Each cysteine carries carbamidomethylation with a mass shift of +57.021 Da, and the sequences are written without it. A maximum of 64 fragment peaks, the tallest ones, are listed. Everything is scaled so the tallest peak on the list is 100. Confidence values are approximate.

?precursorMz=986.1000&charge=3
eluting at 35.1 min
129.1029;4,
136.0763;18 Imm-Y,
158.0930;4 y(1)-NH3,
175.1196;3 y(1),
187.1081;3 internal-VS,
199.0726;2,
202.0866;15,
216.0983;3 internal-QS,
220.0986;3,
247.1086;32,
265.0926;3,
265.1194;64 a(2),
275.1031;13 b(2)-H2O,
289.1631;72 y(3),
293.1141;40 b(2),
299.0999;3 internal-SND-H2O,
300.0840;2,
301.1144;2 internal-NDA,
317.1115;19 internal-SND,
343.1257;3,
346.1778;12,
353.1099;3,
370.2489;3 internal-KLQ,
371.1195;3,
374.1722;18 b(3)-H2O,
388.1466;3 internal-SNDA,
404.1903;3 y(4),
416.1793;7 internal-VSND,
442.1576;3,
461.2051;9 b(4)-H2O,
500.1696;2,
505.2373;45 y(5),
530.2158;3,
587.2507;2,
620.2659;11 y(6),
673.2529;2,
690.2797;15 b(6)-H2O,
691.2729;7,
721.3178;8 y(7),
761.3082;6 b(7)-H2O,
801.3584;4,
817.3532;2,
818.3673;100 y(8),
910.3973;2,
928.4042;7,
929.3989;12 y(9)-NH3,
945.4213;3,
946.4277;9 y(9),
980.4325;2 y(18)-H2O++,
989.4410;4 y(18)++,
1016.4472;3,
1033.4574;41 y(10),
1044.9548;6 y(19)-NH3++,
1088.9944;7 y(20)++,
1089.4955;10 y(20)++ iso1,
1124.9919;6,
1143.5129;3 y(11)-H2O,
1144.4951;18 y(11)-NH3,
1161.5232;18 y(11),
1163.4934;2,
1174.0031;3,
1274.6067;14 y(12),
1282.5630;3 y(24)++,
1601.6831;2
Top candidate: EYVSNDAAQSDDEEKLQSQPTDTDGGR selected as M+1 (prob. 90%)
Elemental formula: C118H183N35O54
Matched intensity: 82%
Bonds covered: 15 of 26
Protein: WD repeat-containing protein 44 (WDR44, Q5JSH3)
Location: 394-420
Order taken from the database: E1-Y2, S4-A7, A8-Q9, S10-K15

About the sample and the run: Taxonomy: Homo sapiens. Digested with trypsin. Ions fragmented via HCD.